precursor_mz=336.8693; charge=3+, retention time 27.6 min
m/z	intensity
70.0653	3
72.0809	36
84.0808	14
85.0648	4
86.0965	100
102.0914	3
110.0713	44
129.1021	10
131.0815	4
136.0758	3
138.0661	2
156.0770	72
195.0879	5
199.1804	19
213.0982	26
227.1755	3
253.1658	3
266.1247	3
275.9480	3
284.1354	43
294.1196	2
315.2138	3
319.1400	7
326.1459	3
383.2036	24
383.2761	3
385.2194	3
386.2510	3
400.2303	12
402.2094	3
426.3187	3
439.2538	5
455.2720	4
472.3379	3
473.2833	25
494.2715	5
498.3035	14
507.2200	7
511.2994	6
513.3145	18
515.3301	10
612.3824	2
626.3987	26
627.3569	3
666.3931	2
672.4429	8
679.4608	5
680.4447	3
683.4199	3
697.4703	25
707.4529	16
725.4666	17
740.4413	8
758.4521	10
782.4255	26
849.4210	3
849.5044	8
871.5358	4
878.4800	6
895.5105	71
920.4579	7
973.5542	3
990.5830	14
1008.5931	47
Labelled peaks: 156.0770 y1 | 213.0982 y2 | 284.1354 y3 | 383.2036 y4 | 511.2994 y5 | 782.4255 y7 | 895.5105 y8 | 227.1755 b2 | 383.2761 b3 | 498.3035 b4 | 626.3987 b5 | 725.4666 b6 | 138.0661 y1-H2O | 195.0879 y2-H2O | 266.1247 y3-H2O | 494.2715 y5-NH3 | 878.4800 y8-NH3 | 439.2538 y8-H2O²⁺ | 707.4529 b6-H2O | 199.1804 a2 | 697.4703 a6 | 1008.5931 precursor | 385.2194 internal-IRD | 400.2303 internal-RDK | 513.3145 internal-IRDK | 72.0809 Imm-V | 84.0808 Imm-K-NH3 | 86.0965 Imm-L/I | 110.0713 Imm-H
Proposed peptide: LIRDKVAGH
Match probability: 0.99
PTMs: none
Theoretical neutral mass: 1007.5876 Da
Intensity explained: 79%
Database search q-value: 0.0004
Organism: Homo sapiens
Stretches of unproven order: none

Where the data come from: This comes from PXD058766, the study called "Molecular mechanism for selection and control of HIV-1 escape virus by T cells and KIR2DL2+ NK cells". The study's record names Homo sapiens and Human immunodeficiency virus 1. Recorded for this sample: strain: CD4.221-C*12:02; material: B lymphoblastoid cells; treatment: HIV-1 NL4-3 PolV472A infection; genotype: virus Pol V472A mutant; time: 3 days post infection; extract: HLA class I peptides (W6/32 immunoprecipitation); fraction: even fraction pool. The peptides went into the measurement without being digested by a protease. Spectrometer: Q Exactive HF.